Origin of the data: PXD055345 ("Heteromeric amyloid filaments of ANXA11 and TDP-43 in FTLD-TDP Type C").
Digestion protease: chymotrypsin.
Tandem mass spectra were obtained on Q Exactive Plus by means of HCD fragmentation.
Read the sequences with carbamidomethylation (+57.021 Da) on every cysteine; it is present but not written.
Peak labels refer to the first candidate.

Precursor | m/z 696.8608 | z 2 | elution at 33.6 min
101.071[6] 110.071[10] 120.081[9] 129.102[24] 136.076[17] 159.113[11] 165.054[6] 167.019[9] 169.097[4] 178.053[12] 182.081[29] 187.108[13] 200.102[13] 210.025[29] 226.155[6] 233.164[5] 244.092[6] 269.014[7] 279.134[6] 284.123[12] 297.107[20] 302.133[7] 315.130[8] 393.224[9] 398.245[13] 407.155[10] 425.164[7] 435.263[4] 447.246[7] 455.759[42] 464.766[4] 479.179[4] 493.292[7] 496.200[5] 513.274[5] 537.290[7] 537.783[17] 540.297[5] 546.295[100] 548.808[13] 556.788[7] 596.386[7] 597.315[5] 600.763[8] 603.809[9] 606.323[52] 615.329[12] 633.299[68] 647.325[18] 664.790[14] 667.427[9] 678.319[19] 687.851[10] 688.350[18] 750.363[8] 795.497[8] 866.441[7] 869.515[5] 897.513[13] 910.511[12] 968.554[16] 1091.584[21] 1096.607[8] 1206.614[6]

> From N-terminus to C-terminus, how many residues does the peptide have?
Number of residues: 12.

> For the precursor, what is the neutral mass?
Multiplying (m/z − 1.00728) by 2 gives a neutral mass of 1391.707 Da.

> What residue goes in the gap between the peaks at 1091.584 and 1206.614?
The gap is 115.030, which matches aspartate (D), residue mass 115.027.

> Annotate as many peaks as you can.
182.081 -> y1 | 297.107 -> y2 | 425.164 -> y3 | 496.200 -> y4 | 866.441 -> y7 | 1091.584 -> y9 | 546.295 -> y9²⁺ | 1206.614 -> y10 | 603.809 -> y10²⁺ | 647.325 -> y11²⁺ | 187.108 -> b2 | 302.133 -> b3 | 897.513 -> b8 | 968.554 -> b9 | 1096.607 -> b10 | 548.808 -> b10²⁺ | 606.323 -> b11²⁺ | 407.155 -> y3-H2O | 479.179 -> y4-NH3 | 537.290 -> y9-H2O²⁺ | 537.783 -> y9-NH3²⁺ | 169.097 -> b2-H2O | 284.123 -> b3-H2O | 540.297 -> b10-NH3²⁺ | 597.315 -> b11-H2O²⁺ | 159.113 -> a2 | 869.515 -> a8 | 687.851 -> parent-H2O²⁺ | 688.350 -> parent-NH3²⁺ | 200.102 -> internal AQ | 226.155 -> internal PK | 244.092 -> internal QD | 315.130 -> internal AQD | 596.386 -> internal PKRTI | 667.427 -> internal PKRTIA | 101.071 -> imm. Q | 136.076 -> imm. Y

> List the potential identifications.
  VSDPKRTIAQDY (0.99)

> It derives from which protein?
Peroxiredoxin-1 (PRDX1, Q06830), residues 105 to 116.

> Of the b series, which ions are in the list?
b2, b3, b8, b9, b10 and b11.